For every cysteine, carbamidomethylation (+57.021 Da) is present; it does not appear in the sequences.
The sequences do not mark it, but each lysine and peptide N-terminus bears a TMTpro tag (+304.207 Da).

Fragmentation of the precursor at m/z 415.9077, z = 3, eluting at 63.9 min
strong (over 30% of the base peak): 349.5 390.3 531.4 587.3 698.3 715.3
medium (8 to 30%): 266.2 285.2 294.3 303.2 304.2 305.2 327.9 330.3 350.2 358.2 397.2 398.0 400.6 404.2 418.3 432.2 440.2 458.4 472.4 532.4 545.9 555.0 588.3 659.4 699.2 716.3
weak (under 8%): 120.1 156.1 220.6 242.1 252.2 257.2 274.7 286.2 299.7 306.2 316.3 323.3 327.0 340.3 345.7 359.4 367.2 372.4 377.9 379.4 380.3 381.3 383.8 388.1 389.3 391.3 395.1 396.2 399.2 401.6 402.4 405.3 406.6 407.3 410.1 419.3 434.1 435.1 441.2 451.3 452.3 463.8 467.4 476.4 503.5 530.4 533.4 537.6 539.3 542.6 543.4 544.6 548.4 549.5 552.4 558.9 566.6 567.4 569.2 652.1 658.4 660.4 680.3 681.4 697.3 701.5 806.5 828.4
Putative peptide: LIQFHFH - 99%
PTMs: only the fixed ones
Chemical formula: C55[13C]7H89N13[15N]2O12
Error: +1.8 ppm
Matched intensity: 60%
Backbone bonds with an ion: 6 of 6
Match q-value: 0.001
Source protein: Carbonic anhydrase 2 (CA2, P00918)
Organism: Homo sapiens
Measured neutral mass: 1244.701 Da
Specificity: one end was not made by the enzyme
Fragment annotation:
b2: 531.4
y4: 587.3
a1: 390.3
y5-NH3: 698.3
y5: 715.3
b6^2+: 545.9
b3: 659.4
y3: 440.2
b5^2+: 472.4
y4 13C: 588.3
y2: 303.2
y4^2+: 294.3
b2 13C: 532.4
y5^2+: 358.2
y2-H2O: 285.2
y5-NH3 13C: 699.2
y5 13C: 716.3
b1: 418.3
b4^2+: 404.2
b3^2+: 330.3
b4: 806.5
b3 13C: 660.4
y3 13C: 441.2
y1: 156.1
Imm-F: 120.1
y6: 828.4
b1 13C: 419.3

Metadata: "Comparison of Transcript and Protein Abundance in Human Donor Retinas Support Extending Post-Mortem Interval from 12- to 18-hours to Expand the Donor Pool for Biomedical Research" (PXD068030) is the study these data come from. Origin (species): Homo sapiens. Recorded for this sample: material: retina (macular punch inferior to fovea); mixed in multiplex: post-mortem interval 12 h and 18 h, 7 donors; fraction: high pH fraction 34% acetonitrile. Digestion enzyme: trypsin. Mass spectrometer: Orbitrap Eclipse. Fragmentation method: CID. Low-resolution MS/MS; allow 0.5 m/z on fragment masses.